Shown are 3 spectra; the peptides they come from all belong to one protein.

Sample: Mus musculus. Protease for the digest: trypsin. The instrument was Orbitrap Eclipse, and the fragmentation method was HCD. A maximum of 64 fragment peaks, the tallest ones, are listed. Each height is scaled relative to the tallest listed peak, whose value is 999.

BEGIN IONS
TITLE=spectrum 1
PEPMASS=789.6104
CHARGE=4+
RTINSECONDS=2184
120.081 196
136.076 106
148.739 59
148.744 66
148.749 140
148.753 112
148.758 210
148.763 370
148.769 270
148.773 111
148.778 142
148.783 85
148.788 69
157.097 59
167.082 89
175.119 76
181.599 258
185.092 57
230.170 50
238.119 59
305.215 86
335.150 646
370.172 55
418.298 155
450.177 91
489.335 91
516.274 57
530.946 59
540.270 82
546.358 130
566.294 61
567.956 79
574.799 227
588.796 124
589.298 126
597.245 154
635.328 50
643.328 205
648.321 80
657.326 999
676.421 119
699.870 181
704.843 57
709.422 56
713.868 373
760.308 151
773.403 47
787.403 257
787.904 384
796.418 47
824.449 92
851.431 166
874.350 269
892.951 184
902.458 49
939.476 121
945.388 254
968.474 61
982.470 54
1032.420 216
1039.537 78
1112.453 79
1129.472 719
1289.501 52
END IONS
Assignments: 175.119 [y1]; 335.150 [y2]; 450.177 [y3]; 597.245 [y4]; 760.308 [y5]; 874.350 [y6]; 945.388 [y7]; 1032.420 [y8]; 1129.472 [y9]; 1289.501 [y10]; 418.298 [b1]; 489.335 [b2]; 546.358 [b3]; 709.422 [b4]; 824.449 [b5]; 939.476 [b6]; 1112.453 [y9-NH3]; 370.172 [internal PSAN]; 120.081 [F immonium]; 136.076 [Y immonium]; 305.215 [whole tag]
Candidate peptides:
1. [TMTpro]-IAGYDDM[Oxidation]GPHIFQTC[Carbamidomethyl]PSANYFDC[Carbamidomethyl]R [0.85]

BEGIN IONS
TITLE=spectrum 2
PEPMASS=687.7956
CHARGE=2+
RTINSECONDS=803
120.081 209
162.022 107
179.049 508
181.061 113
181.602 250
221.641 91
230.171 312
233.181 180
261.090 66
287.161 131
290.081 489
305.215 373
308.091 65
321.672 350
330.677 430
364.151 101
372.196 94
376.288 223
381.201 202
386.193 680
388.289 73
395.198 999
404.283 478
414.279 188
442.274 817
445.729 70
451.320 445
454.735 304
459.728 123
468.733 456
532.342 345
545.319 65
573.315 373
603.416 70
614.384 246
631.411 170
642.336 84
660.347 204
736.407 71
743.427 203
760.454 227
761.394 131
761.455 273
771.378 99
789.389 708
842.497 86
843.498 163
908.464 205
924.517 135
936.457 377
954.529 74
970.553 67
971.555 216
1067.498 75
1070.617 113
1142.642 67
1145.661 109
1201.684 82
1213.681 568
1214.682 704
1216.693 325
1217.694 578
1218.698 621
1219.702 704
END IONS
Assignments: 179.049 [y1]; 308.091 [y2]; 442.274 [b1]; 573.315 [b2]; 660.347 [b3]; 789.389 [b4]; 395.198 [b4++]; 936.457 [b5]; 468.733 [b5++]; 1067.498 [b6]; 290.081 [y2-H2O]; 642.336 [b3-H2O]; 771.378 [b4-H2O]; 386.193 [b4-H2O++]; 459.728 [b5-H2O++]; 414.279 [a1]; 545.319 [a2]; 761.394 [a4]; 908.464 [a5]; 364.151 [internal SEF]; 120.081 [F immonium]; 305.215 [whole tag]
Candidate peptides:
1. [TMTpro]-HMSEFMEC[Carbamidomethyl] [0.99]

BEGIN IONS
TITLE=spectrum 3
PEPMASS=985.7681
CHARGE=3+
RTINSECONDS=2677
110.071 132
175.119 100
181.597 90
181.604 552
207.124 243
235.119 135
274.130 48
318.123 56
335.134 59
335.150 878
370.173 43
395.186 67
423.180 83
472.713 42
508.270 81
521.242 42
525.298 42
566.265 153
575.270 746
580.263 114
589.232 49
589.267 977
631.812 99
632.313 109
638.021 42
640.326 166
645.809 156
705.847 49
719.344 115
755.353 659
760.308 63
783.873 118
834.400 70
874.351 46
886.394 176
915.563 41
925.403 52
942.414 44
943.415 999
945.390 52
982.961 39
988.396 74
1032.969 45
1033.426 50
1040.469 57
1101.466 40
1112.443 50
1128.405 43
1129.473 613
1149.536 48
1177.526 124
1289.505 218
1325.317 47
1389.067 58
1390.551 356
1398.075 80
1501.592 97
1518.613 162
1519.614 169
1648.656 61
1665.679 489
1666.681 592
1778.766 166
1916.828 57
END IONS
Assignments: 175.119 [y1]; 335.150 [y2]; 760.308 [y5]; 874.351 [y6]; 945.390 [y7]; 1129.473 [y9]; 1289.505 [y10]; 1390.551 [y11]; 1518.613 [y12]; 1665.679 [y13]; 1778.766 [y14]; 525.298 [b2]; 640.326 [b3]; 755.353 [b4]; 886.394 [b5]; 943.415 [b6]; 1040.469 [b7]; 1177.526 [b8]; 589.267 [b8++]; 645.809 [b9++]; 719.344 [b10++]; 318.123 [y2-NH3]; 1112.443 [y9-NH3]; 1501.592 [y12-NH3]; 1648.656 [y13-NH3]; 925.403 [b6-H2O]; 580.263 [b8-H2O++]; 1032.969 [b16-NH3++]; 1149.536 [a8]; 207.124 [internal PH-CO]; 235.119 [internal PH]; 370.173 [internal PSAN]; 423.180 [internal MGPH]; 110.071 [H immonium]; 1519.614 [y12 M+1]; 1666.681 [y13 M+1]
Candidate peptides:
1. [TMTpro]-GYDDMGPHIFQTC[Carbamidomethyl]PSANYFDC[Carbamidomethyl]R [0.99]

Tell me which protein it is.
Proteasome subunit alpha type-1 (Psma1, Q9R1P4).

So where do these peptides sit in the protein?
IAGYDDMGPHIFQTCPSANYFDCR (134-157), GYDDMGPHIFQTCPSANYFDCR (136-157), HMSEFMEC (175-182).

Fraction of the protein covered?
Coverage 12% (32/263 residues).